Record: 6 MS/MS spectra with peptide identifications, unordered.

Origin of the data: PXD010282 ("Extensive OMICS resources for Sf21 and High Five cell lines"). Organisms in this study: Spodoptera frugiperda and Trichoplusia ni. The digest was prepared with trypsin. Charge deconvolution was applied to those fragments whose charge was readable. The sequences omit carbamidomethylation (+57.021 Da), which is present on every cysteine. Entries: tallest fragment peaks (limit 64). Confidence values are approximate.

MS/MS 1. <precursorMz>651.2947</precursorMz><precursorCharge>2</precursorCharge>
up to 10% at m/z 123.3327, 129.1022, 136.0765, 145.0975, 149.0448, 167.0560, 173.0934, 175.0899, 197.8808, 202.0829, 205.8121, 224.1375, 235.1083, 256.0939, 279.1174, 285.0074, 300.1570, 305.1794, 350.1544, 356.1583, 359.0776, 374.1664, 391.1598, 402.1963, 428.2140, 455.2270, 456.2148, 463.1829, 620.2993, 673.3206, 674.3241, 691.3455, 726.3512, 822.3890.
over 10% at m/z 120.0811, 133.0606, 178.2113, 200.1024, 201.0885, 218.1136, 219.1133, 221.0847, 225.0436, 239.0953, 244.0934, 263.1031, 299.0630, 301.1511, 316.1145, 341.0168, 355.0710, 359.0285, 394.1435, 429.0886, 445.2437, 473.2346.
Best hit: ATSNVFAMFDQA [0.99]
Theoretical neutral mass: 1300.5758 Da | Precursor error: -0.7 ppm | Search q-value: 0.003 | Protein match: Myosin regulatory light chain sqh (LOC118274584, A0A2H1W6X1) | Protein positions: 20-31 | Neutral mass: 1300.575 Da
Ions assigned: 120.0811 = imm(F) | 145.0975 = a2 | 173.0934 = b2 | 200.1024 = y2-H2O | 201.0885 = y2-NH3 | 218.1136 = y2 | 301.1511 = int(SNV) | 316.1145 = y3-NH3 | 350.1544 = int(FAM) | 356.1583 = b4-H2O | 374.1664 = b4 | 391.1598 = int(FDQ) | 394.1435 = int(MFD) | 402.1963 = int(TSNV) | 445.2437 = a5 | 455.2270 = b5-H2O | 456.2148 = b5-NH3 | 463.1829 = y4-NH3 | 473.2346 = b5 | 620.2993 = b6 | 673.3206 = b7-H2O | 674.3241 = b7-NH3 | 691.3455 = b7 | 822.3890 = b8

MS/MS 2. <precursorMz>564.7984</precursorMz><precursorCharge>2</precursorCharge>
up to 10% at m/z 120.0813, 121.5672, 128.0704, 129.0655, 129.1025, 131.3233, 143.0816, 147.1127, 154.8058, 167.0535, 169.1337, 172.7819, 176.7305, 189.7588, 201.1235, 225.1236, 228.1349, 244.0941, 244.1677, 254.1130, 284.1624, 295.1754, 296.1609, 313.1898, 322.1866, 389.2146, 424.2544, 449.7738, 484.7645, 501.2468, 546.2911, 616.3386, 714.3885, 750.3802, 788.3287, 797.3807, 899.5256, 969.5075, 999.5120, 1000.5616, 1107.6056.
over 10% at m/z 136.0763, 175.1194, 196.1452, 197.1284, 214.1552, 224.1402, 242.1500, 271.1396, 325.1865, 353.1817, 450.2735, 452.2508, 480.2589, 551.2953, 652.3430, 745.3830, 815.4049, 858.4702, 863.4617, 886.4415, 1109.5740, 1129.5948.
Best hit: QLAYTAAFSR selected as M+1 [0.98]
Theoretical neutral mass: 1126.5771 Da | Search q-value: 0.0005 | Neutral mass: 1127.582 Da (M+1 peak)
Ions assigned: 120.0813 = imm(F) | 136.0763 = imm(Y) | 143.0816 = int(AA) | 175.1194 = y1 | 214.1552 = a2 | 224.1402 = b2-H2O | 225.1236 = b2-NH3 | 242.1500 = b2 | 295.1754 = b3-H2O | 296.1609 = b3-NH3 | 313.1898 = b3 | 480.2589 = y4 | 551.2953 = y5 | 652.3430 = y6 | 815.4049 = y7 | 886.4415 = y8

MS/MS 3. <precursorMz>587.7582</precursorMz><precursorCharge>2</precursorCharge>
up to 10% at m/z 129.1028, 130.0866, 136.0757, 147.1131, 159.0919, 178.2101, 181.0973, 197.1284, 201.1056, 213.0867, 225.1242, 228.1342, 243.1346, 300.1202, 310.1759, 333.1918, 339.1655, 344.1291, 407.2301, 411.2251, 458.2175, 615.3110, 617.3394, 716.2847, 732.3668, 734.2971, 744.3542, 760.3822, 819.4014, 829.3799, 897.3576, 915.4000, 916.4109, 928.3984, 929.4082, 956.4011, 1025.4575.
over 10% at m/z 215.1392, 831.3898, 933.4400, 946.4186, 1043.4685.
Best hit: MPN[Deamidated]SEGFTYK [0.99]
Theoretical neutral mass: 1173.5012 Da | Precursor error: +0.5 ppm | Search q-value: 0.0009 | Protein match: Reticulocalbin-3 (LOC113508566, A0A7E5X2Q6) | Protein positions: 146-155 | Neutral mass: 1173.502 Da
Ions assigned: 129.1028 = y1-H2O | 130.0866 = y1-NH3 | 136.0757 = imm(Y) | 147.1131 = y1 | 201.1056 = a2 | 213.0867 = int(PN[Deamidated]) | 300.1202 = int(PN[Deamidated]S) | 310.1759 = y2 | 344.1291 = b3 | 411.2251 = y3 | 615.3110 = y5 | 744.3542 = y6 | 831.3898 = y7 | 928.3984 = y8-H2O | 946.4186 = y8 | 1025.4575 = y9-H2O | 1043.4685 = y9

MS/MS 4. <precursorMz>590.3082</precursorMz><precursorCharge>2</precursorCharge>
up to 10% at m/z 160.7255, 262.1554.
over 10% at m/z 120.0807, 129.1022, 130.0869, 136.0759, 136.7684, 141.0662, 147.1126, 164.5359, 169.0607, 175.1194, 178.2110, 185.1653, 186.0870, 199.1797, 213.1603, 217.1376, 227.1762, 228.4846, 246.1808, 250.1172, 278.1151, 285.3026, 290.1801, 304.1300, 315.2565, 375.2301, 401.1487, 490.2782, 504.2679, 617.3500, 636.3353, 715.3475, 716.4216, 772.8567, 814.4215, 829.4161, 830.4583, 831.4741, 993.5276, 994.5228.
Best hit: ANYNVLEEVK selected as M+1 [0.99]
Theoretical neutral mass: 1177.5979 Da | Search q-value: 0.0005 | Protein match: Uncharacterized protein LOC113508026 (LOC113508026, A0A7E5X2W2) | Protein positions: 121-130 | Neutral mass: 1178.602 Da (M+1 peak)
Ions assigned: 129.1022 = y1-H2O | 130.0869 = y1-NH3 | 136.0759 = imm(Y) | 147.1126 = y1 | 169.0607 = b2-NH3 | 185.1653 = int(VL-CO) | 186.0870 = b2 | 213.1603 = int(VL) | 246.1808 = y2 | 250.1172 = int(NY-CO) | 278.1151 = int(NY) | 375.2301 = y3 | 504.2679 = y4 | 617.3500 = y5 | 716.4216 = y6 | 830.4583 = y7 | 993.5276 = y8 | 994.5228 = y8 13C

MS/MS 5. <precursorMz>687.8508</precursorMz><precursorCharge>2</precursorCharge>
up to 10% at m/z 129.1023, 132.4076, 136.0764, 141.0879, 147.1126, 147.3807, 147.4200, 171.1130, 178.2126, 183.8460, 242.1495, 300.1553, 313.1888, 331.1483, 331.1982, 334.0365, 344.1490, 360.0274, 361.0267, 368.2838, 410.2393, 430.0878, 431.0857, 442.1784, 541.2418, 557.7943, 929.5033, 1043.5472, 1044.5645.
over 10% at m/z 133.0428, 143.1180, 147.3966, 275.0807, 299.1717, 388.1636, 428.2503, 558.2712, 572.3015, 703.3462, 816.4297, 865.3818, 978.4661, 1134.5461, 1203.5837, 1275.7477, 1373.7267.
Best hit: AVCNLIMGSPPSK selected as M+1 [0.99]
Theoretical neutral mass: 1372.6843 Da | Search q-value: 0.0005 | Protein match: RNA-binding protein pno1 (LOC113494309, A0A7E5VJL9) | Protein positions: 226-238 | Neutral mass: 1373.687 Da (M+1 peak)
Ions assigned: 129.1023 = y1-H2O | 133.0428 = imm(C(cam)) | 143.1180 = a2 | 147.1126 = y1 | 171.1130 = b2 | 275.0807 = int(CN) | 313.1888 = y3-H2O | 331.1483 = b3 | 331.1982 = y3 | 388.1636 = int(CNL) | 410.2393 = y4-H2O | 428.2503 = y4 | 541.2418 = b5-NH3 | 558.2712 = b5 | 572.3015 = y6 | 703.3462 = y7 | 816.4297 = y8 | 929.5033 = y9 | 1043.5472 = y10 | 1203.5837 = y11

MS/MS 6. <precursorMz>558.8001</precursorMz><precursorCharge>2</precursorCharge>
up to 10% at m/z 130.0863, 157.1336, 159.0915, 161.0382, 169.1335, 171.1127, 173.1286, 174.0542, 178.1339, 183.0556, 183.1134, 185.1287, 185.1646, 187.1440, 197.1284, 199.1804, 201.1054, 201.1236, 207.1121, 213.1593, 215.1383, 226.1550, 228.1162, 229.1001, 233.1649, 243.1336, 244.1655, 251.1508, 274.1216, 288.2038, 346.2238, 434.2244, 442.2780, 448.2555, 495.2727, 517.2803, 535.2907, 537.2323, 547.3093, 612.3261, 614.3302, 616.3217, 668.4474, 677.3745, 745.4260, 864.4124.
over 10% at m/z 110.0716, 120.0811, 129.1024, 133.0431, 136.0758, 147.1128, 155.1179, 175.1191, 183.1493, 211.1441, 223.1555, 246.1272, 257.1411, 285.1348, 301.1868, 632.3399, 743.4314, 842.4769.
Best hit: CLPLPSFGPK selected as M+1 [0.99]
Theoretical neutral mass: 1114.5845 Da | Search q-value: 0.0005 | Neutral mass: 1115.586 Da (M+1 peak)
Ions assigned: 120.0811 = imm(F) | 129.1024 = y1-H2O | 130.0863 = y1-NH3 | 133.0431 = a1 | 147.1128 = y1 | 183.1493 = int(LP-CO) | 211.1441 = int(LP) | 226.1550 = y2-H2O | 244.1655 = y2 | 246.1272 = a2 | 274.1216 = b2 | 301.1868 = y3 | 448.2555 = y4 | 517.2803 = y5-H2O | 535.2907 = y5 | 614.3302 = y6-H2O | 632.3399 = y6 | 745.4260 = y7 | 842.4769 = y8